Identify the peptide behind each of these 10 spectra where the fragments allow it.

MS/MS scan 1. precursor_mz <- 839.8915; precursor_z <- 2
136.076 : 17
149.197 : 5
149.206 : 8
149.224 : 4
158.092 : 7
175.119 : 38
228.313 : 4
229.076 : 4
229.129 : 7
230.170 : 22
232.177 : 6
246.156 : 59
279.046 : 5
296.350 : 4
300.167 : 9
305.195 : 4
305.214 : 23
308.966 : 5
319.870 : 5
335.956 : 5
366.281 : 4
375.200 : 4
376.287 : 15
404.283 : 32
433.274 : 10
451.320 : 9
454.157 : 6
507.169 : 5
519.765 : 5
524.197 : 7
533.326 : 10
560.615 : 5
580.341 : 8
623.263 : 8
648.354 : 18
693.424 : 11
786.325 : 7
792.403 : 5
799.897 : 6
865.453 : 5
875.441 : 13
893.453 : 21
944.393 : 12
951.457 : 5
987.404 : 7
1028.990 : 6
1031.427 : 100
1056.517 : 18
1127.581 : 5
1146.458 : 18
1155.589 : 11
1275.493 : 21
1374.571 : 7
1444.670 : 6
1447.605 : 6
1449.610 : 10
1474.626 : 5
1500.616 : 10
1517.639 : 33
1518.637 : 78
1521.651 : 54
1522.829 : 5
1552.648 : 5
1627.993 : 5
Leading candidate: [+304.2071]-VEN[+0.9840]SGTYVC[+45.9877]EAR - high, 90%
Species: Mus musculus
Fragment annotation: y1 +R = 175.119; y2 +A = 246.156; y3 +E = 375.200; y4 +C[+45.9877] = 524.197; y5 +V = 623.263; y6 +Y = 786.325; y8 +GT = 944.393; y9 +S = 1031.427; y10 +N[+0.9840] = 1146.458; y11 +E = 1275.493; b1 +[+304.2071]-V = 404.283; b2 +E = 533.326; b3 +N[+0.9840] = 648.354; b5 +SG = 792.403; b6 +T = 893.453; b7 +Y = 1056.517; b8 +V = 1155.589; y1-NH3 = 158.092; y2-NH3 = 229.129; y4-NH3 = 507.169; b6-H2O = 875.441; a1 = 376.287; a6 = 865.453; internal C[+45.9877]E = 279.046; Y immonium = 136.076; tag ion = 305.214

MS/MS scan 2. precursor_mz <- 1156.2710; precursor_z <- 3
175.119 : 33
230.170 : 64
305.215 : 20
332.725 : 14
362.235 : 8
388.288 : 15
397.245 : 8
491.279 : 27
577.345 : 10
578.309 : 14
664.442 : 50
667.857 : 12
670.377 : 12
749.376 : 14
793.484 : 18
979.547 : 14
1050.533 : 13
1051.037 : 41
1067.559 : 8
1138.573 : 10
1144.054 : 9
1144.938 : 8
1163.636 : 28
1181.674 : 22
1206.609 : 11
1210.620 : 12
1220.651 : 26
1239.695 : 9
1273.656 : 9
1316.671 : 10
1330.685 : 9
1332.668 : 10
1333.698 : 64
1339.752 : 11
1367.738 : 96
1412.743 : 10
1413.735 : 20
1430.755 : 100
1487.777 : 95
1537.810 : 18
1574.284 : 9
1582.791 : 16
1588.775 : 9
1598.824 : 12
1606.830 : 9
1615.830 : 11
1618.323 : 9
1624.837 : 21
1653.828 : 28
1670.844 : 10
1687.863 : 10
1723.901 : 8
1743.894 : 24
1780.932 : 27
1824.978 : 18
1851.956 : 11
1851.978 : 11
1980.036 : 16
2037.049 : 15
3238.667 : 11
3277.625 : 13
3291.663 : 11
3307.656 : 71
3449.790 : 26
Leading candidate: [TMTpro]-GESGNK[TMTpro]GEP[Oxidation]GSVGAQGPP[Oxidation]GPSGEEGK[TMTpro]R - moderate, 75%
Fragment annotation: y1 +R = 175.119; y3 +GK[TMTpro] = 664.442; y3(2+) = 332.725; y4 +E = 793.484; y4(2+) = 397.245; y6 +GE = 979.547; y8 +PS = 1163.636; y9 +G = 1220.651; y10 +P[Oxidation] = 1333.698; y11 +P = 1430.755; y12 +G = 1487.777; y13 +Q = 1615.830; y15 +GA = 1743.894; y19(2+) = 1050.533; b1 +[TMTpro]-G = 362.235; b2 +E = 491.279; b3 +S = 578.309; b5 +GN = 749.376; b6 +K[TMTpro] = 1181.674; b8 +GE = 1367.738; b10 +P[Oxidation]G = 1537.810; b11 +S = 1624.837; b12 +V = 1723.901; b13 +G = 1780.932; b14 +A = 1851.978; b15 +Q = 1980.036; b16 +G = 2037.049; b17(2+) +P = 1067.559; y10-NH3 = 1316.671; y11-H2O = 1412.743; y11-NH3 = 1413.735; y13-NH3 = 1598.824; b11-H2O = 1606.830; a8 = 1339.752; tag ion = 305.215

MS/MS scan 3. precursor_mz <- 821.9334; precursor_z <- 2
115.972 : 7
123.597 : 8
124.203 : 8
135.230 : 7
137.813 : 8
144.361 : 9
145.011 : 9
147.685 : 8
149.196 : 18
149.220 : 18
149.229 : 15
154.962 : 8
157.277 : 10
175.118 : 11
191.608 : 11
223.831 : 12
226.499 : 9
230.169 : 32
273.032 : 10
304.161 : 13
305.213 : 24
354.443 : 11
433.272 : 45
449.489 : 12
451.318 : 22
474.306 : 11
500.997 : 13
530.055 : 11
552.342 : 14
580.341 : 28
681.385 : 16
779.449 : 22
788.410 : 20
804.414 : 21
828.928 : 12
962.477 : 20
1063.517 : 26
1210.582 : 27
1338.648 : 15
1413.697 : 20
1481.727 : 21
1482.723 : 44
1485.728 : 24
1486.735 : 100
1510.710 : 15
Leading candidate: [TMTpro]-QFTSSSSM[Dioxidation]K[TMTpro] - high, 90%
Elemental formula: C57[13C]14H117N13[15N]4O24S
Fragment annotation: y1 +K[TMTpro] = 451.318; y4 +SSM[Dioxidation] = 788.410; y6 +SS = 962.477; y7 +T = 1063.517; y8 +F = 1210.582; b1 +[TMTpro]-Q = 433.272; b2 +F = 580.341; b3 +T = 681.385; a2 = 552.342; tag ion = 305.213

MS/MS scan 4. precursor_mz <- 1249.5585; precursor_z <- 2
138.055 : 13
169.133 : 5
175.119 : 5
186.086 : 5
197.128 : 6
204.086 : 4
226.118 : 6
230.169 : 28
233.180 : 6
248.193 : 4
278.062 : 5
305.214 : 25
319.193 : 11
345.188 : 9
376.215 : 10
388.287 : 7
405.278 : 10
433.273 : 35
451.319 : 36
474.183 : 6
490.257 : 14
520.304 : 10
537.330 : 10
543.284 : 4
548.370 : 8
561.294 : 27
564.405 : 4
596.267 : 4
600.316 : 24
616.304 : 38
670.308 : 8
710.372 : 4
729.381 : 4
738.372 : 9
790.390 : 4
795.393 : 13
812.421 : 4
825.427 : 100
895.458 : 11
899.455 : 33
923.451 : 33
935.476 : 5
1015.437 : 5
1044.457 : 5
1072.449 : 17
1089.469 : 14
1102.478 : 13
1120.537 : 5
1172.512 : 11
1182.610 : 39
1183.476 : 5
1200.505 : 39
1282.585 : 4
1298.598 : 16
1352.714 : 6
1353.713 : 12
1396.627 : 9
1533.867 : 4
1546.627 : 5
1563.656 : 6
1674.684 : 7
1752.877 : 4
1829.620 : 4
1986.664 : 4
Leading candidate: [+304.2071]-QSW[+31.9898]GQC[+45.9877]QPVC[+45.9877]QPQC[+45.9877]K[+304.2071] - low, 40%
Fragment annotation: y1 +K[+304.2071] = 451.319; y2 +C[+45.9877] = 600.316; y4 +PQ = 825.427; y6 +C[+45.9877]Q = 1102.478; y8 +PV = 1298.598; b1 +[+304.2071]-Q = 433.273; b2 +S = 520.304; b3 +W[+31.9898] = 738.372; b4 +G = 795.393; b5 +Q = 923.451; b6 +C[+45.9877] = 1072.449; b7 +Q = 1200.505; b9 +PV = 1396.627; b7-NH3 = 1183.476; a1 = 405.278; a3 = 710.372; a5 = 895.458; a6 = 1044.457; a7 = 1172.512; internal PV-CO = 169.133; internal GQ = 186.086; internal PV = 197.128; internal QP = 226.118; internal QC[+45.9877] = 278.062; internal C[+45.9877]QPV = 474.183; tag ion = 305.214

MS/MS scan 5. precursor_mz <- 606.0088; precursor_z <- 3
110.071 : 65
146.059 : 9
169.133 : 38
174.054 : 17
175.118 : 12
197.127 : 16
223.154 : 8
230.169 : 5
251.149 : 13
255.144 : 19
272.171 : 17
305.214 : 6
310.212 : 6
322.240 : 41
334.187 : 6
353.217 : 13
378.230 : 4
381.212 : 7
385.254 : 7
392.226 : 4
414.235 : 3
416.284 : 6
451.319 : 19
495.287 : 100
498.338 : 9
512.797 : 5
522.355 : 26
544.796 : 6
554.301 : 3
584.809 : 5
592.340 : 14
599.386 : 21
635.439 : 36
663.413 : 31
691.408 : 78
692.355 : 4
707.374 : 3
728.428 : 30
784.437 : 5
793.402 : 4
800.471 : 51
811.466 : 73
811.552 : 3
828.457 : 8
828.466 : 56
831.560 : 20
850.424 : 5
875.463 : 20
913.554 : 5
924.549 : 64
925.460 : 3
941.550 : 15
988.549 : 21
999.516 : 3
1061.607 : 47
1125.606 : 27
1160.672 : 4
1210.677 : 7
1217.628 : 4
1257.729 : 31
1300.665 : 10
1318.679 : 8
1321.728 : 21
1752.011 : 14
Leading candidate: [TMTpro]-W[Trp->Kynurenin]PVHLM[Oxidation]ETLLPR - high, 90%
Elemental formula: C77[13C]7H135N19[15N]2O21S
Species: Mus musculus
Fragment annotation: y1 +R = 175.118; y2 +P = 272.171; y3 +L = 385.254; y4 +L = 498.338; y5 +T = 599.386; y6 +E = 728.428; y7 +M[Oxidation] = 875.463; y8 +L = 988.549; y9 +H = 1125.606; y11 +PV = 1321.728; b1 +[TMTpro]-W[Trp->Kynurenin] = 495.287; b2 +P = 592.340; b3 +V = 691.408; b4 +H = 828.466; b5 +L = 941.550; b6(2+) +M[Oxidation] = 544.796; b7 +E = 1217.628; b8 +T = 1318.679; y2-NH3 = 255.144; y7-CH4SO = 811.466; y8-CH4SO = 924.549; y9-CH4SO = 1061.607; y9-H2O(2+) = 554.301; y10-CH4SO = 1160.672; y11-CH4SO = 1257.729; b8-H2O = 1300.665; b9-H2O(2+) = 707.374; a3 = 663.413; a4 = 800.471; a5 = 913.554; internal PV-CO = 169.133; internal PV = 197.127; internal HL-CO = 223.154; internal HL = 251.149; internal PVH = 334.187; H immonium = 110.071; tag ion = 305.214

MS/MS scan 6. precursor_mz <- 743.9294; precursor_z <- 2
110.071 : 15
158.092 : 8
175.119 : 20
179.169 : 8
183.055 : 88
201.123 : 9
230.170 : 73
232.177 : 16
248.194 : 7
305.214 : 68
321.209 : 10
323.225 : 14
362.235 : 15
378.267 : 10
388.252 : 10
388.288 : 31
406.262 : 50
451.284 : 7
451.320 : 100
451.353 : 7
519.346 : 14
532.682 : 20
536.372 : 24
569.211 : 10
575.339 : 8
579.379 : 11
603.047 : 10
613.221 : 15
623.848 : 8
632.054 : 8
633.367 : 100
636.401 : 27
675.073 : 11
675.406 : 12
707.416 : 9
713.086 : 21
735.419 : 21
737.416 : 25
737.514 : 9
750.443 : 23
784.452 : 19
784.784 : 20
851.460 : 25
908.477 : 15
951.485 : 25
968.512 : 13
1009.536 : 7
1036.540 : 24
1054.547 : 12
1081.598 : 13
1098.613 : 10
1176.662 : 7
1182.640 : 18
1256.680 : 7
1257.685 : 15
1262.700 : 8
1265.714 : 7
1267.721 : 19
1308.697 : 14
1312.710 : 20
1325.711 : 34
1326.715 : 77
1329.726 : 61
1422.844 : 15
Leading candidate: [TMTpro]-TLW[Dioxidation]NGQK[TMTpro] - high, 90%
Elemental formula: C54[13C]14H109N13[15N]4O19
Species: Mus musculus
Fragment annotation: y1 +K[TMTpro] = 451.320; y2 +Q = 579.379; y3 +G = 636.401; y4 +N = 750.443; y5 +W[Dioxidation] = 968.512; y6 +L = 1081.598; b1 +[TMTpro]-T = 406.262; b2 +L = 519.346; b3 +W[Dioxidation] = 737.416; b4 +N = 851.460; b5 +G = 908.477; b6 +Q = 1036.540; y5-NH3 = 951.485; a1 = 378.267; precursor-NH3(2+) = 735.419; tag ion = 305.214

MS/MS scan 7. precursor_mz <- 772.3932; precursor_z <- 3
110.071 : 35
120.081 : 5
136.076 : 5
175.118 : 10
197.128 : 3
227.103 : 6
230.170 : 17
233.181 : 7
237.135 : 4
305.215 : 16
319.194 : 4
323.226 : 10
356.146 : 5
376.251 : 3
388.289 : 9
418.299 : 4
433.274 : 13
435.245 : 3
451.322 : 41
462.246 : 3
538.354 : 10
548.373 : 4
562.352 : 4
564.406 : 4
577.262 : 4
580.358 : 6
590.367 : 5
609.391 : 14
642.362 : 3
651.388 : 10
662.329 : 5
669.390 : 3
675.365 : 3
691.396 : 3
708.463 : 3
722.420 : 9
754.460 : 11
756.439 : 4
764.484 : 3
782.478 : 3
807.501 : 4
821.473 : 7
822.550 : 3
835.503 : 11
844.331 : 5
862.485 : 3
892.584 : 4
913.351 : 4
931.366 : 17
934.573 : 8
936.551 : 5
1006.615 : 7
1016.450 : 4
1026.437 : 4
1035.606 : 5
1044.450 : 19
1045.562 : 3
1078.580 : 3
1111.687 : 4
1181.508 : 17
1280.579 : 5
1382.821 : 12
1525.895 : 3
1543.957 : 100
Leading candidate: [+304.2071]-GC[+45.9877]W[+31.9898]DSIHVVEVQEK[+304.2071] - low, 40%
Fragment annotation: y1 +K[+304.2071] = 451.322; y4 +VQE = 807.501; y6 +VE = 1035.606; b4 = 844.331; b5 +S = 931.366; b6 +I = 1044.450; b7 +H = 1181.508; b8 +V = 1280.579; y2-H2O = 562.352; y3-NH3 = 691.396; b5-H2O = 913.351; b6-H2O = 1026.437; a6 = 1016.450; H immonium = 110.071; tag ion = 305.215

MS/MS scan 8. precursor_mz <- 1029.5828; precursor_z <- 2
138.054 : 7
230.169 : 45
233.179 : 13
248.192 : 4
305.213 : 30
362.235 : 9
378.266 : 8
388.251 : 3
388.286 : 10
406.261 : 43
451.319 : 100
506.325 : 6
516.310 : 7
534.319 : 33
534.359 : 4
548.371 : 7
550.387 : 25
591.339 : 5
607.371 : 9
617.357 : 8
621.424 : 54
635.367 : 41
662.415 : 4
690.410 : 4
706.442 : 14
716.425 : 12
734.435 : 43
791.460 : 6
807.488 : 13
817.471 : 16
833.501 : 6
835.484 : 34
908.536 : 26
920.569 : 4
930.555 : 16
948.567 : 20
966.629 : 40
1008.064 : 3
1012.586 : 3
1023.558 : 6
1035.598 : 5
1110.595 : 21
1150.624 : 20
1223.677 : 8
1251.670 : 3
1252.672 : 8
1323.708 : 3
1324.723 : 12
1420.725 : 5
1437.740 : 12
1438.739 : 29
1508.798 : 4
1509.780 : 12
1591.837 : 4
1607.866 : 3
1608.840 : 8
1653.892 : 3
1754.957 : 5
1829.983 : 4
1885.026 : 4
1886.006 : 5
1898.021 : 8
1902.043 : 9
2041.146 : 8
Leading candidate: [TMTpro]-TQTVTISDTAN[Deamidated]AVK[TMTpro] - very high, 98%
Elemental formula: C76[13C]14H154N18[15N]4O31
Species: Mus musculus
Fragment annotation: y1 +K[TMTpro] = 451.319; y2 +V = 550.387; y3 +A = 621.424; y5 +AN[Deamidated] = 807.488; y6 +T = 908.536; y7 +D = 1023.558; y8 +S = 1110.595; y9 +I = 1223.677; y10 +T = 1324.723; b1 +[TMTpro]-T = 406.261; b2 +Q = 534.319; b3 +T = 635.367; b4 +V = 734.435; b5 +T = 835.484; b6 +I = 948.567; b7 +S = 1035.598; b8 +D = 1150.624; b9 +T = 1251.670; b11 +AN[Deamidated] = 1437.740; b2-H2O = 516.310; b3-H2O = 617.357; b4-H2O = 716.425; b5-H2O = 817.471; b6-H2O = 930.555; a1 = 378.266; a2 = 506.325; a3 = 607.371; a4 = 706.442; a6 = 920.569; tag ion = 305.213

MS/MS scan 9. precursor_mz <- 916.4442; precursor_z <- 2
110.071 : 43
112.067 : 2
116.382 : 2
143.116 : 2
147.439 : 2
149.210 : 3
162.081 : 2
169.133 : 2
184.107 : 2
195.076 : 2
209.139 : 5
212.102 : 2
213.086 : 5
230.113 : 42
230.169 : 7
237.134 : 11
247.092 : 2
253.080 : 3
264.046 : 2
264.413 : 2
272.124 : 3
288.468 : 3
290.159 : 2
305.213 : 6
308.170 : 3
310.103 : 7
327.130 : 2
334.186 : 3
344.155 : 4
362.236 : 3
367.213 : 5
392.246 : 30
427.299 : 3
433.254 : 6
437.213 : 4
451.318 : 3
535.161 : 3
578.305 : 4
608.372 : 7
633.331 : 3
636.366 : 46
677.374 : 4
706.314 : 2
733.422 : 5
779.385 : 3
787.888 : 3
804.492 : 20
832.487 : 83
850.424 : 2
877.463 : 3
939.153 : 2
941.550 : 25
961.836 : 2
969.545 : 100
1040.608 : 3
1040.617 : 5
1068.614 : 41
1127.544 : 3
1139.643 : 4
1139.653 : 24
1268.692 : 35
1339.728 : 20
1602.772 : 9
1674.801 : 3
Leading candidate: [+304.2071]-SPFPVHVAEAC[+45.9877]NPN - high, 90%
Species: Mus musculus
Fragment annotation: y2 +PN = 230.113; y3 +N = 344.155; b1 +[+304.2071]-S = 392.246; b3 +PF = 636.366; b4 +P = 733.422; b5 +V = 832.487; b6 +H = 969.545; b7 +V = 1068.614; b8 +A = 1139.653; b9 +E = 1268.692; b10 +A = 1339.728; b12 +C[+45.9877]N = 1602.772; y2-H2O = 212.102; y2-NH3 = 213.086; y3-NH3 = 327.130; a3 = 608.372; a5 = 804.492; a6 = 941.550; a7 = 1040.617; internal VH-CO = 209.139; internal VH = 237.134; internal C[+45.9877]N = 264.046; internal AEA = 272.124; internal HVA = 308.170; internal PVH = 334.186; internal PVHV = 433.254; internal HVAE = 437.213; internal PFPVH = 578.305; internal PVHVAE = 633.331; internal PFPVHV = 677.374; H immonium = 110.071; tag ion = 305.213

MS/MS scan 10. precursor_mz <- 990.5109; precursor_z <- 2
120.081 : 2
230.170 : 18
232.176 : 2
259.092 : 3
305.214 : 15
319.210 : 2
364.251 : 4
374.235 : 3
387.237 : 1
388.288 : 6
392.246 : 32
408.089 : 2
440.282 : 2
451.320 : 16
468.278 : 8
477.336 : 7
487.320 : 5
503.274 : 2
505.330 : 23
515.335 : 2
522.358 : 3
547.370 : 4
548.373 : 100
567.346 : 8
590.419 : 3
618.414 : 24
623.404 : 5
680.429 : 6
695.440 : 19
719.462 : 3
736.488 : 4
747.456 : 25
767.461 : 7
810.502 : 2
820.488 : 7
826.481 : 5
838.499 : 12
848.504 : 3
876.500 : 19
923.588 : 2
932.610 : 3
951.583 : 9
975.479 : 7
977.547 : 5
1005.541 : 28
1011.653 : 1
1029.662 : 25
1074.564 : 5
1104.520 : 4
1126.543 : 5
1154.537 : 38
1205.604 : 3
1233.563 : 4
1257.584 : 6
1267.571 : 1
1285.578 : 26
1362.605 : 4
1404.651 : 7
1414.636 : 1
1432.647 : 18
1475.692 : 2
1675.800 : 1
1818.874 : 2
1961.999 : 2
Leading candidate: [+304.2071]-SILEEEC[+45.9877]MFPK[+304.2071] - high, 90%
Fragment annotation: y1 +K[+304.2071] = 451.320; y2 +P = 548.373; y3 +F = 695.440; y4 +M = 826.481; y5 +C[+45.9877] = 975.479; y6 +E = 1104.520; y7 +E = 1233.563; y8 +E = 1362.605; y9 +L = 1475.692; b1 +[+304.2071]-S = 392.246; b2 +I = 505.330; b3 +L = 618.414; b4 +E = 747.456; b5 +E = 876.500; b6 +E = 1005.541; b7 +C[+45.9877] = 1154.537; b8 +M = 1285.578; b9 +F = 1432.647; b2-H2O = 487.320; b8-H2O = 1267.571; b9-H2O = 1414.636; a1 = 364.251; a2 = 477.336; a3 = 590.419; a4 = 719.462; a5 = 848.504; a6 = 977.547; a7 = 1126.543; a8 = 1257.584; a9 = 1404.651; internal EE = 259.092; internal EEC[+45.9877] = 408.089; F immonium = 120.081; tag ion = 305.214

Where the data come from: Sample source (organism): Mus musculus. Peptides were produced with trypsin as the protease. Analysis was carried out on Orbitrap Fusion Lumos.